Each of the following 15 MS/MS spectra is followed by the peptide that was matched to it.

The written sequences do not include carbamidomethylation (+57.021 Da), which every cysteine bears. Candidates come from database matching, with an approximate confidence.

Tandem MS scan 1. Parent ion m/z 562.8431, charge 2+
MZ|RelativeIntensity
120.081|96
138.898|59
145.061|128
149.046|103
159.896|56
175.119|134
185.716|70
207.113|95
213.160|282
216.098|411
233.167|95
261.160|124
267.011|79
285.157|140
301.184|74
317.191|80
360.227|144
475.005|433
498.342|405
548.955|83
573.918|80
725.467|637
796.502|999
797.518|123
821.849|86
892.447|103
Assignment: SGALANLPLIR (99%)
Theoretical neutral mass: 1123.6713 Da
Precursor error: +0.3 ppm
Share of listed intensity explained: 53%
Protein's organism: Trichoplusia ni
Residues whose order the peaks leave open: S1-G2, N6-L7, P8-I10
Interpreted peaks: {"y7": 796.502, "y6": 725.467, "b3": 216.098, "y4": 498.342, "y1": 175.119, "b2": 145.061}

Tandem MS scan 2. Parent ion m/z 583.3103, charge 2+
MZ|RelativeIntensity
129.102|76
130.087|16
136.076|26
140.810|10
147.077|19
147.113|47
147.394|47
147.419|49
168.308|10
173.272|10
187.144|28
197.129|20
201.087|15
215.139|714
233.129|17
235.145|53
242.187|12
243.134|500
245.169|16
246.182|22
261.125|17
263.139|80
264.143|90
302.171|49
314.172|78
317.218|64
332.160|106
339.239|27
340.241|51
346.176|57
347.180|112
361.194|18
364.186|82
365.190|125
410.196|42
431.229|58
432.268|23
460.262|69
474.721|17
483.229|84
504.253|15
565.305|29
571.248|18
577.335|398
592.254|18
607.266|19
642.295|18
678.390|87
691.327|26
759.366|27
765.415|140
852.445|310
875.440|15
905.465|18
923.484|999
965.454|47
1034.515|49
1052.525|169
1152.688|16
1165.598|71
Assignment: LEASSTPYAVK (99%)
Theoretical neutral mass: 1164.6027 Da
Precursor error: +2.9 ppm
Share of listed intensity explained: 71%
Protein's organism: Trichoplusia ni
Residues whose order the peaks leave open: S5-T6, P7-Y8
Interpreted peaks: {"y9": 923.484, "a2": 215.139, "b2": 243.134, "y5": 577.335, "y8": 852.445, "y10": 1052.525, "y7": 765.415, "PYA internal": 332.160, "b3": 314.172, "y1-H2O": 129.102, "y3": 317.218, "PYAV internal": 431.229, "y10-H2O": 1034.515, "y1": 147.113, "imm. Y": 136.076, "y2": 246.182, "y9-H2O": 905.465, "PY-CO internal": 233.129, "PY internal": 261.125, "y1-NH3": 130.087, "EA internal": 201.087}

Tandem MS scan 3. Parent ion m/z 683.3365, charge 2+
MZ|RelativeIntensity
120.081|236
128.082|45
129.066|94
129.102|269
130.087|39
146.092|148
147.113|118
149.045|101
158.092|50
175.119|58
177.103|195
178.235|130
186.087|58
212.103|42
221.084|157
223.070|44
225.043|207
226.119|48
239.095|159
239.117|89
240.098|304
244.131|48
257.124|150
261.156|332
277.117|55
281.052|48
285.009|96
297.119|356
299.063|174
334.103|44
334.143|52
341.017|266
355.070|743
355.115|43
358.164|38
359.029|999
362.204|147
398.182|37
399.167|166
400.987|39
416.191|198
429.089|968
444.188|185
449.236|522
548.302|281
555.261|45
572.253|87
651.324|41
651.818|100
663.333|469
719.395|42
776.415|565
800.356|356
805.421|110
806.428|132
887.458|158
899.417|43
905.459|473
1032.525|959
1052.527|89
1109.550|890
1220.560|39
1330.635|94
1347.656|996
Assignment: QQGFELDVSTNK (99%)
Theoretical neutral mass: 1364.6572 Da
Precursor error: +0.9 ppm
Share of listed intensity explained: 43%
Protein's organism: Trichoplusia ni
Residues whose order the peaks leave open: none
Interpreted peaks: {"y10": 1109.550, "y7": 776.415, "y4": 449.236, "y8": 905.459, "y6": 663.333, "b7-H2O": 800.356, "b3-NH3": 297.119, "y2": 261.156, "b2-NH3": 240.098, "y5": 548.302, "y1-H2O": 129.102, "imm. F": 120.081, "b4-NH3": 444.188, "b2": 257.124, "y3": 362.204, "y1": 147.113, "b2-H2O": 239.117, "y9": 1052.527, "QG internal": 186.087, "FE internal": 277.117, "QG-CO internal": 158.092, "y2-NH3": 244.131, "y1-NH3": 130.087, "ELD internal": 358.164}

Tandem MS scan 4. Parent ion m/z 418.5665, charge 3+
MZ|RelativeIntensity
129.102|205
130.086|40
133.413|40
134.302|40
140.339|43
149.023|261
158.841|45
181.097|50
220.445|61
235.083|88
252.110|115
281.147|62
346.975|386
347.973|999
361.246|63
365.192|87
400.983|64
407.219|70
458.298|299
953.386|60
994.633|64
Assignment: NHLTSKDPTLK (90%)
Theoretical neutral mass: 1252.6776 Da
Precursor error: +0.1 ppm
Share of listed intensity explained: 29%
Residues whose order the peaks leave open: N1-H2, T4-D7, T9-K11
Interpreted peaks: {"y4": 458.298, "y1-H2O": 129.102, "b2": 252.110, "b2-NH3": 235.083, "b3": 365.192, "y3": 361.246, "y1-NH3": 130.086}

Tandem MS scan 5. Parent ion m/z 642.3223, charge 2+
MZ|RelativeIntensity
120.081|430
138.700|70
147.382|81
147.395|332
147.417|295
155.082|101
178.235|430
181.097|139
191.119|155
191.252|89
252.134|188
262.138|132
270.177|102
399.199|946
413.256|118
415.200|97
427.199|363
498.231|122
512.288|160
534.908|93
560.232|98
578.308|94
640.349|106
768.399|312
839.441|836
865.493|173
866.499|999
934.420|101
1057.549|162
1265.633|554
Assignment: EPAFAQQIHDK (99%)
Theoretical neutral mass: 1282.6306 Da
Precursor error: -0.4 ppm
Share of listed intensity explained: 45%
Protein's organism: Trichoplusia ni
Residues whose order the peaks leave open: E1-P2, A3-F4, D10-K11
Interpreted peaks: {"y3": 399.199, "y7": 839.441, "imm. F": 120.081, "b4-H2O": 427.199, "y6": 768.399, "y9": 1057.549, "y4": 512.288, "y2": 262.138, "b5-H2O": 498.231, "y5": 640.349}

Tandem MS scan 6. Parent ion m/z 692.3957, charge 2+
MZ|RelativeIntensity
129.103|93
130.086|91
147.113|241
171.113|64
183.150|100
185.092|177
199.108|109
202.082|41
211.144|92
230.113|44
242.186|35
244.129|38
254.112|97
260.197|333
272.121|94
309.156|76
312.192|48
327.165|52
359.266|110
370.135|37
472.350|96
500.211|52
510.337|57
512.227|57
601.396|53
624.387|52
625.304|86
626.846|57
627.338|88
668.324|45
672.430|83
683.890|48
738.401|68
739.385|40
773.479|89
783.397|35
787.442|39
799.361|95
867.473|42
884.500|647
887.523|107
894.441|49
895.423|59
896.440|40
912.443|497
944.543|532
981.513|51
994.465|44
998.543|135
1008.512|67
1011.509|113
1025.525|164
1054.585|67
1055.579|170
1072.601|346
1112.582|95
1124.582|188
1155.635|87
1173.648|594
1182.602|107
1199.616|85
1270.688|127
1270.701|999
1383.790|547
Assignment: IPTQGNTAEIVLK (99%)
Theoretical neutral mass: 1382.7769 Da
Precursor error: -0.1 ppm
Share of listed intensity explained: 69%
Residues whose order the peaks leave open: none
Interpreted peaks: {"y12": 1270.701, "y11": 1173.648, "parent": 1383.790, "y9": 944.543, "b9": 912.443, "y10": 1072.601, "y2": 260.197, "y1": 147.113, "y10-NH3": 1055.579, "b10": 1025.525, "y3": 359.266, "PT internal": 199.108, "y8": 887.523, "a2": 183.150, "y4": 472.350, "y1-H2O": 129.103, "b2": 211.144, "y1-NH3": 130.086, "y7": 773.479, "y12-NH3^2+": 627.338, "y11-H2O": 1155.635, "y6": 672.430, "PTQ-H2O internal": 309.156, "y10-H2O": 1054.585, "PT-CO internal": 171.113, "b9-NH3": 895.423, "y12-H2O^2+": 626.846, "y5": 601.396, "PTQ internal": 327.165, "b9-H2O": 894.441, "parent-NH3^2+": 683.890, "b3": 312.192, "TQ internal": 230.113, "y2-H2O": 242.186, "b8": 783.397}

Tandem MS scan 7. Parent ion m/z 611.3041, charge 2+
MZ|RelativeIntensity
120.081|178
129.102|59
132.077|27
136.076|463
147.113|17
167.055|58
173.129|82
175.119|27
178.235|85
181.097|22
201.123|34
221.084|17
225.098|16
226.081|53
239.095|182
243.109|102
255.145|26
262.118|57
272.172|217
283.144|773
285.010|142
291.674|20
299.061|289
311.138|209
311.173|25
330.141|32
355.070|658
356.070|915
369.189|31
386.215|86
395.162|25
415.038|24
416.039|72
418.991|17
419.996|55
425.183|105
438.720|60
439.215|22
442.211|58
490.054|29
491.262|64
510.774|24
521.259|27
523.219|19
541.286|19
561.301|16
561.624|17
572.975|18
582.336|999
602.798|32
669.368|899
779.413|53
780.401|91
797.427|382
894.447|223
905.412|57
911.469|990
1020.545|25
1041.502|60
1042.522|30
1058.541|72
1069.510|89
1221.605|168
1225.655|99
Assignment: YFNQSPVNPR (99%)
Theoretical neutral mass: 1220.5938 Da
Precursor error: -0.1 ppm
Share of listed intensity explained: 64%
Residues whose order the peaks leave open: P6-V7
Interpreted peaks: {"y5": 582.336, "y8": 911.469, "y6": 669.368, "a2": 283.144, "imm. Y": 136.076, "y7": 797.427, "y8-NH3": 894.447, "y2": 272.172, "b2": 311.138, "imm. F": 120.081, "parent": 1221.605, "b3": 425.183, "NQ internal": 243.109, "y7-NH3": 780.401, "y3": 386.215, "y9": 1058.541, "FN internal": 262.118, "y7-H2O": 779.413, "NQS internal": 330.141, "y3-NH3": 369.189, "y1": 175.119, "y9-NH3^2+": 521.259, "y2-NH3": 255.145, "PVN internal": 311.173, "y5^2+": 291.674}

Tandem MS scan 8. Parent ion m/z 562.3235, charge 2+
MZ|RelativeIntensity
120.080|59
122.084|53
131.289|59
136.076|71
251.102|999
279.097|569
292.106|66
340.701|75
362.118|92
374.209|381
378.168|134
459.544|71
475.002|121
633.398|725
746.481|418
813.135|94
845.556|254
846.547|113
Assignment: DYVIPYLIK (90%)
Theoretical neutral mass: 1122.6325 Da
Precursor error: -0.0 ppm
Share of listed intensity explained: 82%
Residues whose order the peaks leave open: D1-Y2, P5-K9
Interpreted peaks: {"a2": 251.102, "y5": 633.398, "b2": 279.097, "y6": 746.481, "IPY internal": 374.209, "y7": 845.556, "b3": 378.168, "imm. Y": 136.076}

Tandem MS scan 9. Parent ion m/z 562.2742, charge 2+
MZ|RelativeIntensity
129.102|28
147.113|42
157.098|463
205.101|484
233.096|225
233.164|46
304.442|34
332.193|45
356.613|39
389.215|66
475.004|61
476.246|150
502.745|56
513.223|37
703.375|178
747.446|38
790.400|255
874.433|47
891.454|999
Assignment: TMTSNLSGGQK (99%)
Theoretical neutral mass: 1122.5339 Da
Precursor error: -0.1 ppm
Share of listed intensity explained: 78%
Residues whose order the peaks leave open: T1-M2, N5-L6, G9-Q10
Interpreted peaks: {"y9": 891.454, "a2": 205.101, "y8": 790.400, "b2": 233.096, "y7": 703.375, "y5": 476.246, "y4": 389.215, "y10-H2O^2+": 502.745, "y9-NH3": 874.433, "y3": 332.193, "y1": 147.113, "y1-H2O": 129.102}

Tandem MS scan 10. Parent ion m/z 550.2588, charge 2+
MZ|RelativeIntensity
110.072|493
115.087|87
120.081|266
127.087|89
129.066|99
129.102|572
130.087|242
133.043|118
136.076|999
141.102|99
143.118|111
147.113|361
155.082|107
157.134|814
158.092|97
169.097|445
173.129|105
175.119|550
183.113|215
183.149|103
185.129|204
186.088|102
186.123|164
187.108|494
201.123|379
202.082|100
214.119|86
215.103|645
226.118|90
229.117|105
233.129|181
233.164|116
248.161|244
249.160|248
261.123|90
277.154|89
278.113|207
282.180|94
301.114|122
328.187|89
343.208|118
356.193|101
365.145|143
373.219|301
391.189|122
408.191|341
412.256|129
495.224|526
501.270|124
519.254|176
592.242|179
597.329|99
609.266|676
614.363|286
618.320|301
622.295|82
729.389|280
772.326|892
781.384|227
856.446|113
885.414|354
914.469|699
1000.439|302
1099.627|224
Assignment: VDIYNSCTK (99%)
Theoretical neutral mass: 1098.5016 Da
Precursor error: +1.4 ppm
Share of listed intensity explained: 43%
Residues whose order the peaks leave open: none
Interpreted peaks: {"imm. Y": 136.076, "y6": 772.326, "y5": 609.266, "b2": 215.103, "y1-H2O": 129.102, "y4": 495.224, "a2": 187.108, "y1": 147.113, "y7": 885.414, "y3": 408.191, "y8": 1000.439, "y2": 248.161, "y1-NH3": 130.087, "y5-NH3": 592.242, "YNS internal": 365.145, "imm. C(cam)": 133.043, "b3": 328.187}

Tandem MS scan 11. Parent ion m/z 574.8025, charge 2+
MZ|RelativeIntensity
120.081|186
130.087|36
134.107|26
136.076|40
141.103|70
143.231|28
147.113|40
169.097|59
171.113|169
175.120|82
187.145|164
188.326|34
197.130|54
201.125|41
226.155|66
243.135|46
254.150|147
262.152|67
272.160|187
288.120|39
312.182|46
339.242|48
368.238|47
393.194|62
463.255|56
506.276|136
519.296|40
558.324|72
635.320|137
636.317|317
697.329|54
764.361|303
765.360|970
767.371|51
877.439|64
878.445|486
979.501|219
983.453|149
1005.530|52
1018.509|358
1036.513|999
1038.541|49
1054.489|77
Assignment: IGTIEELMSR (99%)
Theoretical neutral mass: 1147.5907 Da
Precursor error: -0.2 ppm
Share of listed intensity explained: 21%
Protein's organism: Trichoplusia ni
Residues whose order the peaks leave open: I1-G2
Interpreted peaks: {"y6": 764.361, "b3": 272.160, "b2": 171.113, "b3-H2O": 254.150, "y5": 635.320, "y4": 506.276, "y1": 175.120, "y2": 262.152, "y7": 877.439, "y3": 393.194}

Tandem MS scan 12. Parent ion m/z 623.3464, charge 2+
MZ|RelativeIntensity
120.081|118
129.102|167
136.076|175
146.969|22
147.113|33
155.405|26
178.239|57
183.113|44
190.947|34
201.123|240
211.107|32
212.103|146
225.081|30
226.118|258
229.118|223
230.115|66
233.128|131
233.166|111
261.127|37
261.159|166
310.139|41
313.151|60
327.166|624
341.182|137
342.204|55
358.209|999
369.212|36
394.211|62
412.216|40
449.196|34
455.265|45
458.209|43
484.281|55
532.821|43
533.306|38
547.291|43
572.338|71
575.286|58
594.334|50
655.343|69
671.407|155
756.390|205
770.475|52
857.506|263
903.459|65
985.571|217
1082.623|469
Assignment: YPQSVVTIPNK (99%)
Theoretical neutral mass: 1244.6765 Da
Precursor error: +1.4 ppm
Share of listed intensity explained: 66%
Protein's organism: Trichoplusia ni
Residues whose order the peaks leave open: T7-I8
Interpreted peaks: {"y3": 358.209, "y10": 1082.623, "y8": 857.506, "PQ internal": 226.118, "VT internal": 201.123, "y9": 985.571, "imm. Y": 136.076, "y1-H2O": 129.102, "y2": 261.159, "y6": 671.407, "PN internal": 212.103, "y3-NH3": 341.182, "a2": 233.128, "y5": 572.338, "PQS internal": 313.151, "b5": 575.286, "y9-H2O^2+": 484.281, "y7": 770.475, "VT-H2O internal": 183.113, "b4-H2O": 458.209, "a5": 547.291, "y10-NH3^2+": 533.306, "b2": 261.127, "y1": 147.113}

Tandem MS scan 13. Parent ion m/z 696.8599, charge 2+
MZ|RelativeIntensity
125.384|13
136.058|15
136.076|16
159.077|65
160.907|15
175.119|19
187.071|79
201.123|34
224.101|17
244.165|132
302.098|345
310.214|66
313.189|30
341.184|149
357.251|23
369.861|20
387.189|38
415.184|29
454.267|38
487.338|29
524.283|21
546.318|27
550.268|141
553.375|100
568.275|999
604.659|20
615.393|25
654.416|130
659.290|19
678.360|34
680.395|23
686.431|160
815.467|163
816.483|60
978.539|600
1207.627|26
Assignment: DADIYEAQALKR (99%)
Theoretical neutral mass: 1391.7045 Da
Precursor error: +0.5 ppm
Share of listed intensity explained: 44%
Protein's organism: Trichoplusia ni
Residues whose order the peaks leave open: D1-A2, A9-K11
Interpreted peaks: {"y8": 978.539, "b3": 302.098, "y7": 815.467, "y6": 686.431, "b2": 187.071, "a2": 159.077, "a4": 387.189, "QAL internal": 313.189, "b4": 415.184, "y4": 487.338, "y9^2+": 546.318, "y5": 615.393, "y1": 175.119, "imm. Y": 136.076}

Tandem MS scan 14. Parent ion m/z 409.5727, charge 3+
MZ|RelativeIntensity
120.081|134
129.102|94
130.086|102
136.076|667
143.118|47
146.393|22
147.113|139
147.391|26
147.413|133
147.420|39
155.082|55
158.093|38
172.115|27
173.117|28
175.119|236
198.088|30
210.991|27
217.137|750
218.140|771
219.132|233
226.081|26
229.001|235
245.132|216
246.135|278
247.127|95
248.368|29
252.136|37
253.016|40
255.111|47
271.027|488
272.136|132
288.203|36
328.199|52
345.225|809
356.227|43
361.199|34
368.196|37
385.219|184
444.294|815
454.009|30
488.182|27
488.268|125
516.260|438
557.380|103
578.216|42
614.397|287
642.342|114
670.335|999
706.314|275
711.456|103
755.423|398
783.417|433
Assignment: DRLMPGLVGLR (99%)
Theoretical neutral mass: 1225.6965 Da
Precursor error: -0.2 ppm
Share of listed intensity explained: 61%
Protein's organism: Trichoplusia ni
Residues whose order the peaks leave open: D1-R2
Interpreted peaks: {"b6": 670.335, "y4": 444.294, "y3": 345.225, "LM-CO internal": 217.137, "b4": 516.260, "b7": 783.417, "a7": 755.423, "y6": 614.397, "y1": 175.119, "LM internal": 245.132, "b3": 385.219, "b2": 272.136, "a4": 488.268, "a6": 642.342, "y5": 557.380, "y7": 711.456, "PG internal": 155.082, "y3-NH3": 328.199, "b2-NH3": 255.111, "y7^2+": 356.227, "y1-NH3": 158.093, "b3-NH3": 368.196, "y2": 288.203, "y3^2+": 173.117}

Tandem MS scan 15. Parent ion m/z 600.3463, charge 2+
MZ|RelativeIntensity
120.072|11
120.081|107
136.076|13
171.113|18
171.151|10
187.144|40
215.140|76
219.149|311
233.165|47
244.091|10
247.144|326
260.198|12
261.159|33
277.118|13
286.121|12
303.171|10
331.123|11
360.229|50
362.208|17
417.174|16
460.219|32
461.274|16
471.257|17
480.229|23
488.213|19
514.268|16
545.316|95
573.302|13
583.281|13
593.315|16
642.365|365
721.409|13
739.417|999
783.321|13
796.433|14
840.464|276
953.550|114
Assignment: VFITPPPGMIK (99%)
Theoretical neutral mass: 1198.6784 Da
Precursor error: -0.3 ppm
Share of listed intensity explained: 92%
Protein's organism: Trichoplusia ni
Residues whose order the peaks leave open: V1-F2, P7-M9, I10-K11
Interpreted peaks: {"y7": 739.417, "y6": 642.365, "b2": 247.144, "a2": 219.149, "y8": 840.464, "y9": 953.550, "imm. F": 120.081, "y5": 545.316, "IT internal": 215.140, "b3": 360.229, "FI-CO internal": 233.165, "IT-CO internal": 187.144, "FI internal": 261.159, "PPPGM internal": 480.229, "FIT internal": 362.208, "PPPGMI internal": 593.315, "b4": 461.274, "y2": 260.198, "PGM internal": 286.121}

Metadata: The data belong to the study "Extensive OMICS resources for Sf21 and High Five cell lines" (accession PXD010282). Species in the dataset: Spodoptera frugiperda and Trichoplusia ni. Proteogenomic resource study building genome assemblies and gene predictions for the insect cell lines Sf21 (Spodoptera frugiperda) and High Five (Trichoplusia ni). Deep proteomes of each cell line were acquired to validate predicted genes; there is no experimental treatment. Cell pellets lysed by sonication in RapiGest, reduced/alkylated, TCA precipitated, LysC/trypsin digested, HLB desalted, offline high-pH RP fractionation into 10 pooled fractions; nanoLC-MS/MS DDA HCD on Orbitrap Fusion Lumos. Protease for the digest: trypsin. Note that fragments of known charge are reported as if singly charged.